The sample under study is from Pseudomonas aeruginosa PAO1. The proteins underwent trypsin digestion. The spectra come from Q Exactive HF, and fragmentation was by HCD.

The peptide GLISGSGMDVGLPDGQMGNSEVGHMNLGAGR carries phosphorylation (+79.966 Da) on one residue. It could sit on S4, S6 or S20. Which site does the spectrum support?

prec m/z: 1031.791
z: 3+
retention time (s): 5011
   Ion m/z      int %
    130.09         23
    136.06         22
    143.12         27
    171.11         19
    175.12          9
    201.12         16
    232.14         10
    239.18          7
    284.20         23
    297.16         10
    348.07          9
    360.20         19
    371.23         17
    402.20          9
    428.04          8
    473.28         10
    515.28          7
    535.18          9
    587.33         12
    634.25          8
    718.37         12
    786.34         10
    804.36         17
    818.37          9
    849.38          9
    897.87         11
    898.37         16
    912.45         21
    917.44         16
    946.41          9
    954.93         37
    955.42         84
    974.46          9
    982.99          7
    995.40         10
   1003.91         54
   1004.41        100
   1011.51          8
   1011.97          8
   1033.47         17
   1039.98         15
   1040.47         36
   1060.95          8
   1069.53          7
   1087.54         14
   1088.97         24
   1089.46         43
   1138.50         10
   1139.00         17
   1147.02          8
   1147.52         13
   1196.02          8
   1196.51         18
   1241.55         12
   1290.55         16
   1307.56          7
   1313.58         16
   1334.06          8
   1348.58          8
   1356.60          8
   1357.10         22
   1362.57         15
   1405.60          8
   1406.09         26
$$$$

With the modification on S20 there is a fit to b10 at 917.44, y19²⁺ at 1003.91 and y21²⁺ at 1088.97; with it on S6 there is not. The site that agrees with b4 at 371.23, y19²⁺ at 1003.91 and y21²⁺ at 1088.97 is S20 and not S4. The modification is assigned to S20: GLISGSGMDVGLPDGQMGNS[+79.9663]EVGHMNLGAGR.

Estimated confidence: very strong
Assigned peaks: 1004.41 y19²⁺ 13C | 1003.91 y19²⁺ | 1089.46 y21²⁺ 13C | 954.93 y19-H3PO4²⁺ | 1040.47 y21-H3PO4²⁺ 13C | 143.12 a2 | 1088.97 y21²⁺ | 284.20 b3 | 1357.10 y28-H3PO4²⁺ 13C | 912.45 y9 | 360.20 y4 | 171.11 b2 | 1196.51 y23²⁺ 13C | 1139.00 y22²⁺ 13C | 371.23 b4 | 898.37 y17²⁺ 13C | 917.44 b10 | 201.12 int(IS) | 1039.98 y21-H3PO4²⁺ | 1087.54 b12 | 1147.52 y23-H3PO4²⁺ 13C | 718.37 y7 | 587.33 y6 | 897.87 y17²⁺ | 995.40 y19-NH3²⁺ | 473.28 y5 | 1138.50 y22²⁺ | 232.14 y2 | 175.12 y1 | 818.37 b9 | 974.46 b11 | 1405.60 y28²⁺ | 1196.02 y23²⁺ | 1011.51 y10 | 1356.60 y28-H3PO4²⁺ | 1147.02 y23-H3PO4²⁺ | 515.28 b6 | 1069.53 b12-H2O | 1307.56 y12